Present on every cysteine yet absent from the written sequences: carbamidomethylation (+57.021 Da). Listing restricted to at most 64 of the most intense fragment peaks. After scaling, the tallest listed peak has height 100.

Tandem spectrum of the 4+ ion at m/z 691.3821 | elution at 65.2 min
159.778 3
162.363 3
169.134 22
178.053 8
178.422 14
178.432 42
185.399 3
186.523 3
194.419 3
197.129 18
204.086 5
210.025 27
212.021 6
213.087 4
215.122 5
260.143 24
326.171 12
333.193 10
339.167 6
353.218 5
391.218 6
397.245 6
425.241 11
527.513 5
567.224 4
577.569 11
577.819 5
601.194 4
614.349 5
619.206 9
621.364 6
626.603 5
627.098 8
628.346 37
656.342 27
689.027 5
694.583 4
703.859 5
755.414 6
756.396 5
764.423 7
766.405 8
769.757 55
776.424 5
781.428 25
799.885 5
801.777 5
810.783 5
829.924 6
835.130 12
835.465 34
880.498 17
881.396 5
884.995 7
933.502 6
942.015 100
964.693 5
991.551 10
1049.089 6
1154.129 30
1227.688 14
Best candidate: MKPVPDLVPGNFKSQLQKVPPEWK
Match probability: 0.90
Also possible: none in contention
Chemical formula: C129H204N32O33S; Calculated monoisotopic mass: 2761.4989 Da; Precursor error: +0.1 ppm; Matched intensity: 63%; Backbone bonds with an ion: 7 of 23; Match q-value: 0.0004; From protein: Fibrinogen alpha chain (FGA, P02671); Position in protein: 226-249; Observed mass: 2761.499 Da; Order not shown by the fragments: M1-K2, P3-V4, P5-L7, P9-K18, P20-E22, W23-K24
Assignments: 169.134 internal PV-CO; 197.129 internal PV; 213.087 internal PD; 260.143 b2; 326.171 internal PDL; 333.193 y2; 391.218 b7(2+); 425.241 internal VPDL; 621.364 internal PVPDLV; 626.603 y22(4+); 628.346 y16(3+); 656.342 y5; 755.414 y6; 769.757 y20(3+); 781.428 b7; 810.783 b22(3+); 835.130 y22(3+); 835.465 y22(3+) isotope; 880.498 b8; 933.502 y16-NH3(2+); 942.015 y16(2+); 991.551 y17(2+); 1154.129 y20(2+)

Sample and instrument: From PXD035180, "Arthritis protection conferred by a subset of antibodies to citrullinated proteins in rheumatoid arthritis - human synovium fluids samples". organism=Homo sapiens. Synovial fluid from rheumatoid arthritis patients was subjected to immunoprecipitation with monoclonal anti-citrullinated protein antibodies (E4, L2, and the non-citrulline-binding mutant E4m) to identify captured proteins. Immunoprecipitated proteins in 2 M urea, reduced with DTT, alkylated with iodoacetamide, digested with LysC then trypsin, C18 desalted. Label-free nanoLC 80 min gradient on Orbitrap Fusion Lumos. The sample: material: synovial fluid, immunoprecipitated; clinical group: rheumatoid arthritis. The sample was digested using trypsin. Acquisition: HCD on Orbitrap Fusion Lumos.